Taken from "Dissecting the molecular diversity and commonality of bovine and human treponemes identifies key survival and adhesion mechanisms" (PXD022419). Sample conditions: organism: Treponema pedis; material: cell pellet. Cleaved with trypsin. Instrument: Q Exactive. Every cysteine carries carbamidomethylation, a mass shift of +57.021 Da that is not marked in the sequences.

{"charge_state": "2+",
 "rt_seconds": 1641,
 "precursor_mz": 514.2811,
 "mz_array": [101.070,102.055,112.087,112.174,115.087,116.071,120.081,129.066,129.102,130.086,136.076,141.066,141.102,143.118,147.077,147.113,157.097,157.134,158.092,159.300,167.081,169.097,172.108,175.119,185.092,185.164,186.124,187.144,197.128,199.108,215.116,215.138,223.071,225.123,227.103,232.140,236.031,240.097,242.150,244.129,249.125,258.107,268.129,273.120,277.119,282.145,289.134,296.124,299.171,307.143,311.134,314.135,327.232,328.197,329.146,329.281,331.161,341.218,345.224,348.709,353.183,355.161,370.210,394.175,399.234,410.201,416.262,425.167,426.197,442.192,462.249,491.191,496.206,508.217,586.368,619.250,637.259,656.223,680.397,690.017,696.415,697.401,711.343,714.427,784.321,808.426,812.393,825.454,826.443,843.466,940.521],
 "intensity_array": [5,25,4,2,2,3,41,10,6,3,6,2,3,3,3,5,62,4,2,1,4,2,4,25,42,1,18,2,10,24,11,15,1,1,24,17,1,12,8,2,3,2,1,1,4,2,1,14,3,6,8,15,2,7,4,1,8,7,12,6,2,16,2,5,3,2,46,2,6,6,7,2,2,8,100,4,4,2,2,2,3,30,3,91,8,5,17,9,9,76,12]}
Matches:
* SPEQAVAIGR (99%)
Modifications: none | Formula: C43H74N14O15 | Monoisotopic mass: 1026.5458 Da | Mass error: +1.8 ppm | Explained intensity: 75% | Bond coverage: 8 of 9 | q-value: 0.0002 | Neutral mass: 1026.548 Da | Order not shown by the fragments: A5-V6
Fragment ions:
m/z 586.368: y6
m/z 714.427: y7
m/z 843.466: y8
m/z 157.097: a2
m/z 416.262: y4
m/z 185.092: b2
m/z 697.401: y7-NH3
m/z 175.119: y1
m/z 102.055: imm. E
m/z 199.108: internal PE-CO
m/z 227.103: internal PE
m/z 232.140: y2
m/z 355.161: internal PEQ
m/z 314.135: b3
m/z 296.124: b3-H2O
m/z 240.097: internal EQ-H2O
m/z 345.224: y3
m/z 940.521: y9
m/z 215.116: y2-NH3
m/z 826.443: y8-NH3
m/z 825.454: y8-H2O
m/z 311.134: internal EQA-H2O
m/z 242.150: internal AVA
m/z 462.249: y9-NH3^2
m/z 341.218: internal VAIG
m/z 328.197: y3-NH3
m/z 442.192: b4
m/z 426.197: internal PEQA
m/z 101.070: imm. Q
m/z 167.081: b2-H2O
m/z 112.087: imm. R-NH3
m/z 329.146: internal EQA
m/z 299.171: internal QAV
m/z 399.234: y4-NH3
m/z 496.206: b5-NH3
m/z 258.107: internal EQ
m/z 370.210: internal QAVA
m/z 158.092: y1-NH3
m/z 425.167: b4-NH3